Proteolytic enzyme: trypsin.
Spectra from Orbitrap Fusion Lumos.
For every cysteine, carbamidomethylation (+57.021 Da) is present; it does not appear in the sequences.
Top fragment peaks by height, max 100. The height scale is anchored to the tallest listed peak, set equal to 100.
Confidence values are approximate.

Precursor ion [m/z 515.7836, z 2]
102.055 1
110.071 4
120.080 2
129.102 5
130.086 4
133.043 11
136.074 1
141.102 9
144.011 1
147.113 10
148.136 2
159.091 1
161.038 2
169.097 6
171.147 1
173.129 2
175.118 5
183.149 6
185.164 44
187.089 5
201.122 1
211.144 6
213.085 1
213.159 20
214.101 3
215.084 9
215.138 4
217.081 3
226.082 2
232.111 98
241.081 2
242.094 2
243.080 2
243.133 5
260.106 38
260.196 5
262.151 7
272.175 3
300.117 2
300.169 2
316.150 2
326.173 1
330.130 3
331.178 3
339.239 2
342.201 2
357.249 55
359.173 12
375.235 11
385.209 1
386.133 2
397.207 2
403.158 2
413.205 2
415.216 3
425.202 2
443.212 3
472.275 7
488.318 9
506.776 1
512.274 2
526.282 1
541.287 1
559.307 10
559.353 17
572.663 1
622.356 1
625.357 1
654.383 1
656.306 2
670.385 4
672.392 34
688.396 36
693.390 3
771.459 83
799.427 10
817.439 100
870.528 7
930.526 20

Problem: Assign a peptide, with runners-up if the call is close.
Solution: CVVLSDPLK
Certainty: confident, 99%

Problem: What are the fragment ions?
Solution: 232.111 a2, 771.459 y7, 357.249 y3, 185.164 int VL-CO, 260.106 b2, 672.392 y6, 213.159 int VL, 359.173 b3, 133.043 a1, 147.113 y1, 559.307 y5, 472.275 y4, 870.528 y8, 183.149 int PL-CO, 211.144 int PL, 129.102 y1-H2O, 260.196 y2, 130.086 y1-NH3, 415.216 int VLSD, 331.178 a3, 413.205 int LSDP, 656.306 b6-H2O, 339.239 y3-H2O, 173.129 int LS-CO, 300.117 int SDP, 242.094 b2-H2O, 316.150 int LSD, 201.122 int LS, 654.383 y6-H2O, 506.776 precursor-H2O²⁺, 326.173 int DPL, 213.085 int DP

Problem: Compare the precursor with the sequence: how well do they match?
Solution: -0.2 ppm, based on a calculated m/z of 515.7837.

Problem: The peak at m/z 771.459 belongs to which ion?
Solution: m/z 771.459: y7, the last 7 residues (VLSDPLK), charge 1+.